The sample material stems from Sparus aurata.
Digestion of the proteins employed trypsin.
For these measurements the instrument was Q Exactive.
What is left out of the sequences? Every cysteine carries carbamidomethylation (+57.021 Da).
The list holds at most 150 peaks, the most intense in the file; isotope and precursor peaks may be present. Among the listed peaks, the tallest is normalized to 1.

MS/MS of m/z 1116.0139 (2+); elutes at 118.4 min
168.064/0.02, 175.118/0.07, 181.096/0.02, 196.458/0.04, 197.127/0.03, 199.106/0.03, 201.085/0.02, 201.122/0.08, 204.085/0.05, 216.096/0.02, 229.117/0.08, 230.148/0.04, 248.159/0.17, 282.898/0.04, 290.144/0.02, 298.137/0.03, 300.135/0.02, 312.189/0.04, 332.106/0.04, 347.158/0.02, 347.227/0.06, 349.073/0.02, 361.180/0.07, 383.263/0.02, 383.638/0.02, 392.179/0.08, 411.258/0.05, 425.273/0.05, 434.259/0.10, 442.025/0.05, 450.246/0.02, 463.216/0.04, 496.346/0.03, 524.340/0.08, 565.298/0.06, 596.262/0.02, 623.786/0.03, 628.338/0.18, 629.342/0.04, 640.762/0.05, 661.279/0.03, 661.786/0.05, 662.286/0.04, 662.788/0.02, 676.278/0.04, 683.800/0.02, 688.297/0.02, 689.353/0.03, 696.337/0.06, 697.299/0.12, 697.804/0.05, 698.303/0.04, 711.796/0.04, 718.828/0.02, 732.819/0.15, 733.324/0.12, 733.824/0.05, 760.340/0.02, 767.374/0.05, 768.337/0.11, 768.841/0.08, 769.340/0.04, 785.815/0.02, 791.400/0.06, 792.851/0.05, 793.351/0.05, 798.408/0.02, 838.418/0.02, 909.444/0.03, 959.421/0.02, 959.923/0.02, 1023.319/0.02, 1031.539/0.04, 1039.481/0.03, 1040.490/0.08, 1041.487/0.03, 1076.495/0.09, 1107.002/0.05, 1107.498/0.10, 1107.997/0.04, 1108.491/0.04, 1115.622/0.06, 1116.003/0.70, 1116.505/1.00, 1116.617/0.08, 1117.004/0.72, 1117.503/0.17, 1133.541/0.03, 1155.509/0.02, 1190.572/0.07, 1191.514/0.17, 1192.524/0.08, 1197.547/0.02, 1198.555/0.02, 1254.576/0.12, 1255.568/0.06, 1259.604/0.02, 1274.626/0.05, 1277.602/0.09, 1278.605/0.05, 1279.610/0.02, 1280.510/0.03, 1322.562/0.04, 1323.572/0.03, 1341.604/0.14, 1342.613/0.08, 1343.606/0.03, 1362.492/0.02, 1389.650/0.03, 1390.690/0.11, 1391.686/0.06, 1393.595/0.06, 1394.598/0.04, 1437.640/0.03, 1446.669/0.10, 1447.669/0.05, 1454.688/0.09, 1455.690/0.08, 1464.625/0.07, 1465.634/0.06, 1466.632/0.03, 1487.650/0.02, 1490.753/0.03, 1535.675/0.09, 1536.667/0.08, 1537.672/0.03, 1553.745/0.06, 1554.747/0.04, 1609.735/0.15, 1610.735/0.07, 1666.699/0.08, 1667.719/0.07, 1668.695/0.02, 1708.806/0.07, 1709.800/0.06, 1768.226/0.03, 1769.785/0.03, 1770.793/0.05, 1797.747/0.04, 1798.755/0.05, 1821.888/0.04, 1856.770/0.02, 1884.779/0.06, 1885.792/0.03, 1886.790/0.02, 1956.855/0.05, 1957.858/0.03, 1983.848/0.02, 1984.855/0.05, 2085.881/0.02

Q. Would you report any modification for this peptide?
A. No, nothing to report.

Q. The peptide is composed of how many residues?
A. Residues: 20.

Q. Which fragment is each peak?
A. 248.159 (y2 +TK), 347.227 (y3 +V), 434.259 (y4 +S), 565.298 (y5 +M), 696.337 (y6 +M), 767.374 (y7 +A), 838.418 (y8 +A), 909.444 (y9 +A), 1040.490 (y10 +M), 1155.509 (y11 +D), 959.421 (y17(2+)), 798.408 (b7), 1076.495 (b9 +YD), 1191.514 (b10 +D), 596.262 (b10(2+)), 1322.562 (b11 +M), 661.786 (b11(2+)), 1393.595 (b12 +A), 697.299 (b12(2+)), 1464.625 (b13 +A), 732.819 (b13(2+)), 1535.675 (b14 +A), 768.337 (b14(2+)), 1666.699 (b15 +M), 1797.747 (b16 +M), 1884.779 (b17 +S), 1983.848 (b18 +V), 230.148 (y2-H2O), 688.297 (b12-H2O(2+)), 1107.002 (precursor-H2O(2+)), 1107.498 (precursor-NH3(2+)), 1116.003 (precursor(2+)), 662.286 (b11(2+) 13C), 662.788 (b11(2+) 13C2), 697.804 (b12(2+) 13C), 698.303 (b12(2+) 13C2), 733.324 (b13(2+) 13C), 733.824 (b13(2+) 13C2), 768.841 (b14(2+) 13C), 769.340 (b14(2+) 13C2), 959.923 (y17(2+) 13C), 1041.487 (y10 13C), 1107.997 (precursor-NH3(2+) 13C), 1108.491 (precursor-NH3(2+) 13C2), 1116.505 (precursor(2+) 13C), 1117.004 (precursor(2+) 13C2), 1117.503 (precursor(2+) 13C3), 1192.524 (b10 13C), 1323.572 (b11 13C), 1394.598 (b12 13C), 1465.634 (b13 13C), 1466.632 (b13 13C2), 1536.667 (b14 13C), 1537.672 (b14 13C2), 1798.755 (b16 13C), 1885.792 (b17 13C), 1886.790 (b17 13C2), 1984.855 (b18 13C)

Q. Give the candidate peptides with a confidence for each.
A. LAEQAERYDDMAAAMMSVTK
Probability: 99%

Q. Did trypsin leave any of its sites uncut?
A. 1 in total, after R7.